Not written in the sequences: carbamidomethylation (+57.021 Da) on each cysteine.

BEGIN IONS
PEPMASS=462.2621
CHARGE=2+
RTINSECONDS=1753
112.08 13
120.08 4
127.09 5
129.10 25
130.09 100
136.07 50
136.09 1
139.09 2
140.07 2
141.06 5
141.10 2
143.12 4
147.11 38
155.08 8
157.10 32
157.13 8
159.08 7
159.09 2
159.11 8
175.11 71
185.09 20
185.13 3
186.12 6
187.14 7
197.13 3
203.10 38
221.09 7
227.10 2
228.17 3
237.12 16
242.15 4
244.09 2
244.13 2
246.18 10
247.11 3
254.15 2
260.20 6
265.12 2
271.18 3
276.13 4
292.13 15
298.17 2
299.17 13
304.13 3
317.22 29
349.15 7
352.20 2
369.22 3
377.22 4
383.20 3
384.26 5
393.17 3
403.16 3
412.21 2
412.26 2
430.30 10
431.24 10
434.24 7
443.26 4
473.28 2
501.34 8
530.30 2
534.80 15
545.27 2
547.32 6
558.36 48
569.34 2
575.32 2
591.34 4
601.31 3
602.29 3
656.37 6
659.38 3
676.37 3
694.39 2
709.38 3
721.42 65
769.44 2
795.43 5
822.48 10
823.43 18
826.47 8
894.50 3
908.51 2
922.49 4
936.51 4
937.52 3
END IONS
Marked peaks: y1-NH3 130.09 | a2 175.11 | y7 721.42 | imm. Y 136.07 | y6 558.36 | y1 147.11 | b2 203.10 | y3 317.22 | y1-H2O 129.10 | b2-H2O 185.09 | TY-CO internal 237.12 | YGA internal 292.13 | GAIG internal 299.17 | y4 430.30 | AI-CO internal 157.13 | y5 501.34 | YG internal 221.09 | y2 260.20 | GAI internal 242.15 | TY-H2O internal 247.11 | AI internal 185.13 | TY internal 265.12
Sequence: TTYGAIGIK
Assignment confidence: high, 99%
Modifications: none; Formula: C42H70N10O13; Matched intensity: 65%; Backbone bonds with an ion: 7 of 8; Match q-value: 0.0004

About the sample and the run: Proteins were digested with trypsin. Setup: Orbitrap Exploris 480, HCD.